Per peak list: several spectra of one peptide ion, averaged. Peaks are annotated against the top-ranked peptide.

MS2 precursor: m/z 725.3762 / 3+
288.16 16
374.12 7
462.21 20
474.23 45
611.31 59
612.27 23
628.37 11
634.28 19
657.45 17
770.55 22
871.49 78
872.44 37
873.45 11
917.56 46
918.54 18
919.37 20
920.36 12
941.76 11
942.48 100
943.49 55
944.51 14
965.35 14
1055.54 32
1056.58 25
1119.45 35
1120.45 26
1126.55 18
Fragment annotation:
mz,ion
942.48,y7+
871.49,y6+
611.31,y4+
943.49,y7+ isotope
474.23,y3+
872.44,y6+ isotope
1119.45,b12+
1055.54,y8+
1120.45,b12+ isotope
1056.58,y8+ isotope
612.27,y4+ isotope
919.37,b10+
462.21,b5+
634.28,b7+
1126.55,y9+
288.16,y2+
920.36,b10+ isotope
628.37,y10++ or y17+++
941.76,y17++
374.12,b8++
Top candidate: GPHGIGDLGDEALAFLHWLR
Reliability: 0.99
Mods: none
Elemental formula: C100H148N28O27

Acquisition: Origin (species): Zea mays. Fragmentation: HCD. Fragment m/z values are accurate only to about 0.5.